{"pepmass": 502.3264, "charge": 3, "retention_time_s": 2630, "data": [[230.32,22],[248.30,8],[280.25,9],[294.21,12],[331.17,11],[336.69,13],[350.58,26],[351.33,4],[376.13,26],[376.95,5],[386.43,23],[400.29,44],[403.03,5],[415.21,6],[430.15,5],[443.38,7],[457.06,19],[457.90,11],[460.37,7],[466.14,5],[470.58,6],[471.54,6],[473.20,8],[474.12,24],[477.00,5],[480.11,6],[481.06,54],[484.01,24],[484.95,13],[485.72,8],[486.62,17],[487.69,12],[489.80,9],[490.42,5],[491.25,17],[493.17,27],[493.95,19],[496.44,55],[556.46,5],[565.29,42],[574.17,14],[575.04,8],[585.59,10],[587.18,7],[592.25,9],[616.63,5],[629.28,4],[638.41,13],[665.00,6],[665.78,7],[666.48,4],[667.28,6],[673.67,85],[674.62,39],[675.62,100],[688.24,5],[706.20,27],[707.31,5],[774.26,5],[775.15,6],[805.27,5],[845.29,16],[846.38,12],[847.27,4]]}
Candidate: [+229.1629]-K[+229.1629]LVNTDK[+229.1629]
Conf.: near certain, 99%
Other candidates: none in contention
Modifications: a TMT 6/10/11-plex tag on the N-terminus, a TMT 6/10/11-plex tag on K1 and a TMT 6/10/11-plex tag on K7
Theoretical neutral mass: 1503.9593 Da
Precursor mass error: -1.3 ppm
Share of listed intensity explained: 34%
Source protein: Protein transport protein Sec24D (SEC24D, O94855)
Location: 600-606
Residues the ladder does not order: none
Explained peaks: y1 (376.13), y2 (491.25), y3 (592.25), y4 (706.20), y5 (805.27), y5²⁺ (403.03), b1 (587.18), b1²⁺ (294.21), b2²⁺ (350.58), b3²⁺ (400.29), b4²⁺ (457.06), b6²⁺ (565.29), y2-H2O (473.20), y2-NH3 (474.12), y3-H2O (574.17), parent-H2O³⁺ (496.44), y1 isotope (376.95), y4 isotope (707.31)

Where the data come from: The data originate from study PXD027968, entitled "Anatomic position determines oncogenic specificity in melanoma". The sample under study is from Homo sapiens. Experimental condition: strain: WM3918; material: melanoma cells; genotype: CRKL overexpression; extract: anti-V5 immunoprecipitation; multiplexed groups: V5-tagged CRKL bait (6 replicates) and untagged CRKL control (5 replicates). Protease used: trypsin. The mass spectrometer used was Orbitrap Fusion Lumos, with CID as the fragmentation method. Fragment masses are of low resolution, good to about 0.5 m/z.